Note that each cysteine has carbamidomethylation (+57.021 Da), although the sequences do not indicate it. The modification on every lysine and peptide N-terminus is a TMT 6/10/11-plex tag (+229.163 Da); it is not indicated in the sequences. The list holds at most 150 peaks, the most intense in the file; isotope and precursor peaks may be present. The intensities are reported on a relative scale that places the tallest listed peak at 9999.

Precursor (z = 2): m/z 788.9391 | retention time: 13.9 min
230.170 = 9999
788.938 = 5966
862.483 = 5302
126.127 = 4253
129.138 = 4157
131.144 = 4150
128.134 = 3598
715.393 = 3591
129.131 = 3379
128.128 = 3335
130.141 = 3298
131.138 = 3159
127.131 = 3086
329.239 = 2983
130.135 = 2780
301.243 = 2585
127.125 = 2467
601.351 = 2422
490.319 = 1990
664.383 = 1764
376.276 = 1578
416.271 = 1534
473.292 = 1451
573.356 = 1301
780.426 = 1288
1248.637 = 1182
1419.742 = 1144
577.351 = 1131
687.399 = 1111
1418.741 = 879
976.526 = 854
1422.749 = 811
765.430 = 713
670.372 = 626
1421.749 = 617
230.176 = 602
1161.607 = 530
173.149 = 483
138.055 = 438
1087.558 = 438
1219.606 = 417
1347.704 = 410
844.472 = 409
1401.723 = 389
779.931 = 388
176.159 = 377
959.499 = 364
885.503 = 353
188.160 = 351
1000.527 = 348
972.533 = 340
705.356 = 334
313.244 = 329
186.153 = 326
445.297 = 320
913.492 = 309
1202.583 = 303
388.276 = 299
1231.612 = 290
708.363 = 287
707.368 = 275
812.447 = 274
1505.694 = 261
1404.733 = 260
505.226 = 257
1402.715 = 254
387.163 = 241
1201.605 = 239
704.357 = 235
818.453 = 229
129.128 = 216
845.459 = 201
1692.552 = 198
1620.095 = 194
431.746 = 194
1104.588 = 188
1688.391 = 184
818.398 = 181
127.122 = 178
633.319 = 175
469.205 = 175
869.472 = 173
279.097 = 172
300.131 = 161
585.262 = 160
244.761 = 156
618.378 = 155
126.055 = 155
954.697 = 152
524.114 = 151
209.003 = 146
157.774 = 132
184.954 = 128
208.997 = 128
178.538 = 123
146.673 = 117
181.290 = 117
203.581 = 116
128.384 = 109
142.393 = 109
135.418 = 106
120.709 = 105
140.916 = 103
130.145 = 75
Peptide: VSGQNPTSSNK
How sure: 99%
Close rivals: nothing close
Monoisotopic mass: 1575.8622 Da
Mass error: +0.9 ppm
Intensity explained: 86%
Bond coverage: 10 of 10
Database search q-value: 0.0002
Species: Rattus norvegicus
Order not fixed by the main ion series: none
Assignments:
reporter ion: 126.13
reporter ion: 127.12
reporter ion: 127.13
reporter ion: 127.13
reporter ion: 128.13
reporter ion: 128.13
reporter ion: 129.13
reporter ion: 129.13
reporter ion: 129.14
reporter ion: 130.14
reporter ion: 130.14
reporter ion: 130.15
reporter ion: 131.14
reporter ion: 131.14
tag ion: 230.17
int(GQN): 300.13
a1: 301.24
b1: 329.24
y1: 376.28
int(SGQN): 387.16
a2: 388.28
b2: 416.27
y6(2+): 431.75
a3: 445.30
b3: 473.29
y2: 490.32
a4: 573.36
y3: 577.35
b4: 601.35
y4: 664.38
a5: 687.40
b5: 715.39
y5: 765.43
prec-18(2+): 779.93
prec-17(2+): 780.43
prec(2+): 788.94
b6: 812.45
y6-18: 844.47
y6-17: 845.46
y6: 862.48
a7: 885.50
b7: 913.49
y7-17: 959.50
a8: 972.53
y7: 976.53
b8: 1000.53
b9: 1087.56
y8: 1104.59
y9: 1161.61
b10: 1201.61
y10-17: 1231.61
y10: 1248.64

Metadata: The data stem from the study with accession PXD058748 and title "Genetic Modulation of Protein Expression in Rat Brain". Derived from Rattus norvegicus. Proteins were subjected to digestion with trypsin. The spectra come from Orbitrap Fusion, and fragmentation was by HCD.